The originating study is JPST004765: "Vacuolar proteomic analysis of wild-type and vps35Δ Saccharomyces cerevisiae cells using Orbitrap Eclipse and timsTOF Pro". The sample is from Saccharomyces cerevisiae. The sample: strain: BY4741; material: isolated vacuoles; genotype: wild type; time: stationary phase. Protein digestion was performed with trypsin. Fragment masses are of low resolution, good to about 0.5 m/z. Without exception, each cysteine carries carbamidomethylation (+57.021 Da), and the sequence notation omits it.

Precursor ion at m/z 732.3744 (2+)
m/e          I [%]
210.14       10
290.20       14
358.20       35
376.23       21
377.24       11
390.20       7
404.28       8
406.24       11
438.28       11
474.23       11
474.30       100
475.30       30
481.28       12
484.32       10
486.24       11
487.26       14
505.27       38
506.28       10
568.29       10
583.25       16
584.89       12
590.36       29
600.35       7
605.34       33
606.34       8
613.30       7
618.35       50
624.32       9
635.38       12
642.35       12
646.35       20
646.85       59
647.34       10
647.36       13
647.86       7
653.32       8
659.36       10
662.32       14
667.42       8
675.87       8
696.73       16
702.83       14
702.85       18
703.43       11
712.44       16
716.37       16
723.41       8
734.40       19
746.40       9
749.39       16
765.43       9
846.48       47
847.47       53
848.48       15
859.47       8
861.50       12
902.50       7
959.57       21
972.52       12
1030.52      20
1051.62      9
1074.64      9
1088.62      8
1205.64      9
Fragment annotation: 377.24: y3; 474.30: y4; 605.34: y5; 846.48: y7; 959.57: y8; 1088.62: y9; 675.87: y11^2; 376.23: b3; 505.27: b4; 618.35: b5; 859.47: b7; 716.37: y6-17; 358.20: b3-18; 487.26: b4-18; 600.35: b5-18; 972.52: b8-18; 590.36: a5; 703.43: a6; 723.41: prec-18^2; 475.30: y4+i; 506.28: b4+i; 606.34: y5+i
Candidates:
* IFDELLQMPETK (prob. 99%)
Mods: none
Elemental formula: C66H106N14O21S
Theoretical neutral mass: 1462.7378 Da
Precursor error: -2.4 ppm
Bond coverage: 7 of 11
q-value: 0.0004
Protein match: Adenosine kinase (ADO1, P47143)
Location: 48-59
Organism: Saccharomyces cerevisiae
Order not fixed by the main ion series: F2-D3, L6-Q7, E10-K12